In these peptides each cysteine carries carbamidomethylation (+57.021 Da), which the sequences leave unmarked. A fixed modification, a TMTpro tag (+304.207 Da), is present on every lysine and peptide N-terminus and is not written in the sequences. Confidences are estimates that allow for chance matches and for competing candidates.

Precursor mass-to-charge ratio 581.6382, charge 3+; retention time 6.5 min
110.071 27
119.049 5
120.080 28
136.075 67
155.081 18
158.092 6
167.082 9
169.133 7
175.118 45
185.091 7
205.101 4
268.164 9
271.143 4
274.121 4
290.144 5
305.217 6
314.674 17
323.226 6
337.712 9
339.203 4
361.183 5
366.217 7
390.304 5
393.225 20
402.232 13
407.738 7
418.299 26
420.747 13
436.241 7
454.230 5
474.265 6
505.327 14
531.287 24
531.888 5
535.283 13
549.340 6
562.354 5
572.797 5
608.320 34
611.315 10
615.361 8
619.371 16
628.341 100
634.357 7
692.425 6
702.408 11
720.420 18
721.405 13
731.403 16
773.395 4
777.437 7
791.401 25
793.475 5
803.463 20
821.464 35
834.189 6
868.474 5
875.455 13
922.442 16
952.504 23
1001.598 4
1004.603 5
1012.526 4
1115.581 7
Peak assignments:
ion	m/z
y1 +R	175.118
y2 +D	290.144
y3 +A	361.183
y4 +I	474.265
y5 +G	531.287
y6 +P	628.341
y6²⁺	314.674
y7 +Y	791.401
y8 +M	922.442
b1 +L	418.299
b2 +S	505.327
b3 +G	562.354
b4 +G	619.371
b5 +T	720.420
b6 +T	821.464
b7 +M	952.504
b8 +Y	1115.581
y1-NH3	158.092
y6-NH3	611.315
y7-H2O	773.395
b5-H2O	702.408
b6-H2O	803.463
a1	390.304
a5	692.425
a6	793.475
internal PG	155.081
internal PGI	268.164
internal PGIA	339.203
internal PGIAD	454.230
imm(Y)	136.075
Shortlist: {"LSGGTTMYPGIADR": "99%"}
Explained intensity: 63%
Bonds covered: 13 of 13
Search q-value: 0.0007
Observed mass: 1741.893 Da
Cleavage: one end was not made by the enzyme
Order not fixed by the main ion series: none

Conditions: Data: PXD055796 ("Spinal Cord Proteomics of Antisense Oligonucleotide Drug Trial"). Sampled organism(s): Homo sapiens. Sample details: run type: fraction series; material: spinal cord tissue; extract: high-pH reversed-phase peptide fraction; fraction: 87. The peptides result from digestion with trypsin. Which instrument and fragmentation? Orbitrap Astral and HCD.